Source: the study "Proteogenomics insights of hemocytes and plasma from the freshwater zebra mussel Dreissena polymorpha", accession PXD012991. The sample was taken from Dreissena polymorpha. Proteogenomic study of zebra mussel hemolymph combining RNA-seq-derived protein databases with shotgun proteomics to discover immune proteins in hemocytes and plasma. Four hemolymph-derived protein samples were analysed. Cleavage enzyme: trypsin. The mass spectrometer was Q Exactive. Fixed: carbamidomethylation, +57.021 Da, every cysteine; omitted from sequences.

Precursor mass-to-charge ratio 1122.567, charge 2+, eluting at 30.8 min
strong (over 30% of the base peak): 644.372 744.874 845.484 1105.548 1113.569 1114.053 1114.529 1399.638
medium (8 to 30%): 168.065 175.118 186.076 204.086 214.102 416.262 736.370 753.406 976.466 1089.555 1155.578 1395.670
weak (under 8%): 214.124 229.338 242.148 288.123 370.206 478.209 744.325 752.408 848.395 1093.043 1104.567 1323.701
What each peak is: {"175.118": "y1", "242.148": "b2", "370.206": "b3", "736.370": "y12-17(2+)", "744.874": "y12(2+)", "845.484": "y7", "1089.555": "y9", "1113.569": "parent-18(2+)", "1114.053": "parent-17(2+)", "1155.578": "b10", "1399.638": "b12"}
Interpretation: LQQALSDQRDEDEKITQAR (prob. 0.90)
Intensity explained: 52%
Backbone bonds with an ion: 6 of 18
Species: Dreissena polymorpha
Observed mass: 2243.119 Da